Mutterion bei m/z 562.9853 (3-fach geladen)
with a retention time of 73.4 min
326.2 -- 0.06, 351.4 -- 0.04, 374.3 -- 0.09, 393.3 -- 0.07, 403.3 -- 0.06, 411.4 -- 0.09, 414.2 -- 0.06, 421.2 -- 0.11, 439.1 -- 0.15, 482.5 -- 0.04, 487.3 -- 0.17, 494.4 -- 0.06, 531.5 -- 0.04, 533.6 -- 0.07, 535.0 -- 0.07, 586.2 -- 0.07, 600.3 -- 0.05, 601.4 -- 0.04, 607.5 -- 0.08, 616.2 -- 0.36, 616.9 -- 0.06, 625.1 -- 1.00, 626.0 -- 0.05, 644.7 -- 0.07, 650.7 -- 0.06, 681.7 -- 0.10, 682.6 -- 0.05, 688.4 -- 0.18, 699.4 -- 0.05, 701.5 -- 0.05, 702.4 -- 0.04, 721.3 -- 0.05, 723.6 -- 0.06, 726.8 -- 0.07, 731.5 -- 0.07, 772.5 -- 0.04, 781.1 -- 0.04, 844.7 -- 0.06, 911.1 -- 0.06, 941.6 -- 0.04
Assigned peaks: y4 at 374.3; y5 +I at 487.3; y6 +I at 600.3; y7 +T at 701.5; y8 +A at 772.5; y12 2+ at 625.1; y13 2+ +I at 681.7; b3 +(-17.03)-QLT at 326.2; b4 +I at 439.1; b5 +F at 586.2; b4-H2O at 421.2; y12-H2O 2+ or y12-NH3 2+ at 616.2
Proposed sequence: (-17.03)-QLTIFNSQATIIIGGK
Assignment confidence: 99%
Mods: cyclisation to pyroglutamate on the N-terminus
Calculated monoisotopic mass: 1685.9352 Da
Precursor error: -0.7 ppm
Matched intensity: 56%
Bond coverage: 8 of 15
Measured neutral mass: 1685.934 Da
Order not shown by the fragments: Q1-T3, N6-Q8, I13-K16

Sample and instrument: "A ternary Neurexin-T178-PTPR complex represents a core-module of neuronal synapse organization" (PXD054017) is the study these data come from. Organisms in this study: Mus musculus and Rattus norvegicus. Conditions of this sample: material: brain membrane fraction; treatment: affinity purification with anti-NXPH3; method: Orbitrap Elite, CID top10. The protease used was trypsin. Fragment ions were generated by CID. Fragment tolerance: 0.5 m/z.